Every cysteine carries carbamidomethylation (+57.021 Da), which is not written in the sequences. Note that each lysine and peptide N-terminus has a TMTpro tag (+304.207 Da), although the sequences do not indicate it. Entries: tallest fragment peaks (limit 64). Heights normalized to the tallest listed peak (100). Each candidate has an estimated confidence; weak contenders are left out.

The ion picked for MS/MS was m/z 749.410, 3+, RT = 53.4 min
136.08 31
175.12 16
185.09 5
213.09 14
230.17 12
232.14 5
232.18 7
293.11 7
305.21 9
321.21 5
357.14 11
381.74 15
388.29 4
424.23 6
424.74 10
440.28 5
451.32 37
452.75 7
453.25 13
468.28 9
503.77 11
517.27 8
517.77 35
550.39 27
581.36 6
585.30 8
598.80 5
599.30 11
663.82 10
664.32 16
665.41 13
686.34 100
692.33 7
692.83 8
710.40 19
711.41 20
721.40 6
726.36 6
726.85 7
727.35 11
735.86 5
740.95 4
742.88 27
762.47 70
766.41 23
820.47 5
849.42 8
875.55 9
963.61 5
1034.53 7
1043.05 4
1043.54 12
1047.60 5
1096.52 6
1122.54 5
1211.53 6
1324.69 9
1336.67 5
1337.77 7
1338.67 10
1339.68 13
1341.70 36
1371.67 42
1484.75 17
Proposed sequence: IREESSYSDIPDVK [near certain, 99%]
Chemical formula: C86[13C]14H162N20[15N]4O33
Explained intensity: 47%
Bond coverage: 6 of 13
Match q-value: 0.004
Termini: one end was not made by the enzyme
Order taken from the database: I1-Y7, S8-D9
Peak assignments:
* 136.08 = Imm-Y
* 185.09 = int. PD-CO
* 213.09 = int. PD
* 305.21 = whole tag
* 381.74 = y4++
* 451.32 = y1
* 550.39 = y2
* 585.30 = b7++
* 665.41 = y3
* 686.34 = b9++
* 742.88 = b10++
* 762.47 = y4
* 875.55 = y5
* 1371.67 = b9
* 1484.75 = b10

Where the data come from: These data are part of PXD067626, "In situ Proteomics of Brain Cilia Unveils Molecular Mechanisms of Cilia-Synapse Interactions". Sample species: Mus musculus. The sample: extract: streptavidin-enriched biotinylated proteins; fraction: fraction 4. Proteolysis: trypsin. Note that fragmentation was by HCD.